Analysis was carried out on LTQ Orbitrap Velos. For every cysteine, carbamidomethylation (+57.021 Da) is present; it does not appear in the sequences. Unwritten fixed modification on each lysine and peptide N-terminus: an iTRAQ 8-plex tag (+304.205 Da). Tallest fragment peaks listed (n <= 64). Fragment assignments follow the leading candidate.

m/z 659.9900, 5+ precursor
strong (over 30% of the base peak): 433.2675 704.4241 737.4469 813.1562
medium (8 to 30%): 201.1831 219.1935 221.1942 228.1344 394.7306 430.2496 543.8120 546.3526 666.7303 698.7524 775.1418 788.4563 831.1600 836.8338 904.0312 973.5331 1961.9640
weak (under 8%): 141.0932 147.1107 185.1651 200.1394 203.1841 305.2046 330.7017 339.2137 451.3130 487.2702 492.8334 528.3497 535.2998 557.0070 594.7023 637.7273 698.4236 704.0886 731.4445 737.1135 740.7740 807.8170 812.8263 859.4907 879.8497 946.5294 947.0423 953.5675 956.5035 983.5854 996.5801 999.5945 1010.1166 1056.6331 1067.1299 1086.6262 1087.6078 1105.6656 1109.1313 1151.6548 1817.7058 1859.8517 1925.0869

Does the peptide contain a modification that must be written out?
No, there is none to report.

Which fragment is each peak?
y13^3 at 704.4241 | y14^3 at 737.4469 | y16^3 at 813.1562 | b1 at 433.2675 | y12^3 at 666.7303 | y15^3 at 775.1418 | b6 at 973.5331 | b4 at 788.4563 | b2 at 546.3526 | y17^3 at 836.8338 | int(LN) at 228.1344 | b5 at 859.4907 | y4^2 at 528.3497 | int(LN-CO) at 200.1394 | y12^2 at 999.5945 | y3^2 at 492.8334 | y1 at 451.3130 | b6-NH3 at 956.5035 | y9^3 at 557.0070 | b7 at 1086.6262 | y10^3 at 594.7023 | y14^2 at 1105.6656 | y11^3 at 637.7273

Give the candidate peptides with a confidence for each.
QLNQANLVISEIRNETIATKK
Conf.: 0.99
Alternatives: -

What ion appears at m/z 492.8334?
You are looking at y3^2 at m/z 492.8334, which corresponds to the last 3 residues (TKK), charge 2+.